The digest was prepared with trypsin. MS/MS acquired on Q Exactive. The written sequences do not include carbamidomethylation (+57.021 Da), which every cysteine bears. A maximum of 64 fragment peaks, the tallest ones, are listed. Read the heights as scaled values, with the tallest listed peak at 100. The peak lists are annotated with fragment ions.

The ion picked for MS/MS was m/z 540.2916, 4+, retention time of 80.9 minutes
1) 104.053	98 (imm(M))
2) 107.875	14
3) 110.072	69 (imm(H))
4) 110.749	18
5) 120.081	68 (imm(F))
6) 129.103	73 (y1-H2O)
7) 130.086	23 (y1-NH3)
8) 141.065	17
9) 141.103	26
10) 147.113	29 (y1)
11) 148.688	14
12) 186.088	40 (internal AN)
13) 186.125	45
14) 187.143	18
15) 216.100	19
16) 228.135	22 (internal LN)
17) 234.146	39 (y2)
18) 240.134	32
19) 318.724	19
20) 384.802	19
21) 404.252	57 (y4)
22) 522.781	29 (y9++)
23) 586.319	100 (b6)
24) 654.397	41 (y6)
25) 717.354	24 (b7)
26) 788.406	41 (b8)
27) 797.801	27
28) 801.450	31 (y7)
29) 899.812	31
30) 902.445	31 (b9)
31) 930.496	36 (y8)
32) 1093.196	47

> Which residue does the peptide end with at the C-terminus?
Lysine, K.

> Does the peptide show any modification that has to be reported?
No, nothing to report.

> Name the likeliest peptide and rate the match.
KATLDGMANVLNEFLHGISK (prob. 0.99)

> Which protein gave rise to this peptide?
Cytoplasmic filament protein A (cfpA, Q9RR47, Treponema phagedenis), residues 563 to 582.

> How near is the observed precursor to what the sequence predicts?
Error +5.6 ppm vs. calculated m/z 540.2886.

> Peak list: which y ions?
y1, y2, y4, y6, y7, y8 and y9.